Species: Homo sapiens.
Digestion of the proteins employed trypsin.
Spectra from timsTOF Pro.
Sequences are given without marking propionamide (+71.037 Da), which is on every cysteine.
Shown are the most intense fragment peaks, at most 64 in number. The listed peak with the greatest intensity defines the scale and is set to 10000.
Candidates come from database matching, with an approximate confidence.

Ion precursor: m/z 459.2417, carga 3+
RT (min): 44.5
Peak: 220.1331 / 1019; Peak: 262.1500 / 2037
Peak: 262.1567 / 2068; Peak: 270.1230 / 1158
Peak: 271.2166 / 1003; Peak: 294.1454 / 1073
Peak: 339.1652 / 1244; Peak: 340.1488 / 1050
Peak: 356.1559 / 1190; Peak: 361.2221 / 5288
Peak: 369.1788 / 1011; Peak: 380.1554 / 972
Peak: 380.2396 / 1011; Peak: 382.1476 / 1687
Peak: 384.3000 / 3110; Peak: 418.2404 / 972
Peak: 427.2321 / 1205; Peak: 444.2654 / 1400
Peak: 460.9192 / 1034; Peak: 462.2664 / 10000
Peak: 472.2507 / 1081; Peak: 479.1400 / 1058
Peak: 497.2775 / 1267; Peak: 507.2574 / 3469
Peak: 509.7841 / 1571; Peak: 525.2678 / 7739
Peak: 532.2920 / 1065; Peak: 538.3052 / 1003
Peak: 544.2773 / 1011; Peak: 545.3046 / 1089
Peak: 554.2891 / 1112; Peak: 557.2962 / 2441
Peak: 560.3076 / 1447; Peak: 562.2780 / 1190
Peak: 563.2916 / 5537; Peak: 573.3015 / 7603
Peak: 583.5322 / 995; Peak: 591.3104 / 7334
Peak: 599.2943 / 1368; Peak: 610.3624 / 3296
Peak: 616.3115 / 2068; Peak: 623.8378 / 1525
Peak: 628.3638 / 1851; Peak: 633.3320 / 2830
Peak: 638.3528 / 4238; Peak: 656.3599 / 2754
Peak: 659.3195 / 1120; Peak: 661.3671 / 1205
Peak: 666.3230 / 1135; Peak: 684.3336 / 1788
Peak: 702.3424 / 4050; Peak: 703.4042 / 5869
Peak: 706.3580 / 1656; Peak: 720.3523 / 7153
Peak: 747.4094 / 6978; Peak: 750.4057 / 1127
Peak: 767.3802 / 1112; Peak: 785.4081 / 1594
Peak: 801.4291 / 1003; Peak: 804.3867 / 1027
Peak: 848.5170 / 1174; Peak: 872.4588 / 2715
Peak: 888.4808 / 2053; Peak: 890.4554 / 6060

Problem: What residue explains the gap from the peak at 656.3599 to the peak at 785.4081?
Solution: The two peaks differ by 129.0482; this matches glutamate (E), residue mass 129.0426.

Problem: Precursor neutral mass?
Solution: The expression (m/z − 1.00728) × 3 evaluates to 1374.703 Da.

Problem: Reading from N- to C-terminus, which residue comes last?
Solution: R = arginine.

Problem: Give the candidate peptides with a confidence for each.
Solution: EDLKGLEETVSR (secure)

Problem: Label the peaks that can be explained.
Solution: y_2 = 262.1500 | y_3 = 361.2221 | y_4 = 462.2664 | y_5 = 591.3104 | y_6 = 720.3523 | y_8 = 890.4554 | y_9++ = 509.7841 | y_11++ = 623.8378 | b_6 = 656.3599 | b_7 = 785.4081 | y_4-H2O = 444.2654 | y_5-H2O = 573.3015 | y_6-H2O = 702.3424 | y_8-H2O = 872.4588 | b_3-H2O = 340.1488 | b_5-H2O = 525.2678 | b_6-H2O = 638.3528 | b_7-H2O = 767.3802 | a_6 = 628.3638

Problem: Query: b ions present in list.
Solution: b6 and b7.